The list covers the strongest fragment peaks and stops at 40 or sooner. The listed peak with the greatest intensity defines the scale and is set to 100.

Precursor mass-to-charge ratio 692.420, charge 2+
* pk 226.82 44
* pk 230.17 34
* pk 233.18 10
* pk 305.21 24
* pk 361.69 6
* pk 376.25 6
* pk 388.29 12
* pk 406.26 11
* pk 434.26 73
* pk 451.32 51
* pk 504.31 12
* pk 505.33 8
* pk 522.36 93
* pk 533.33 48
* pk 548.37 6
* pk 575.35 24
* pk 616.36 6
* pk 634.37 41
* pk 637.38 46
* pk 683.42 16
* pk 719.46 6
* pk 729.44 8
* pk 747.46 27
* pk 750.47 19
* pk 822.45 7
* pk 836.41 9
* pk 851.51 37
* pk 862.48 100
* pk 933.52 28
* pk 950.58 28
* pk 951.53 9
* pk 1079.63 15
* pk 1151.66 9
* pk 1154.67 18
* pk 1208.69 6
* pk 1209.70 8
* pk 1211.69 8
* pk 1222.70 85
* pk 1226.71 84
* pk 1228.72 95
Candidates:
- [TMTpro]-EVTLDAK[TMTpro], 99%
Chemical formula: C49[13C]14H108N10[15N]4O19; Monoisotopic mass: 1382.8266 Da; Intensity explained: 57%; Bonds covered: 6 of 6; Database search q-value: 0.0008; Taxon: Bdellovibrio bacteriovorus
Fragment matches:
tag ion 305.21
a1 406.26
b1 434.26
y1 451.32
a2 505.33
y2 522.36
b2 533.33
b3-H2O 616.36
b3 634.37
y3 637.38
p-H2O²⁺ 683.42
a4 719.46
b4-H2O 729.44
b4 747.46
y4 750.47
y5 851.51
b5 862.48
b6 933.52
y6 950.58

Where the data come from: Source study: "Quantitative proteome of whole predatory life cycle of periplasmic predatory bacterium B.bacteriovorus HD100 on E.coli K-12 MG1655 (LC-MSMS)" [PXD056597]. Sample species: Bdellovibrio bacteriovorus HD100. Digestion protease: trypsin. Data acquired on Orbitrap Fusion Lumos.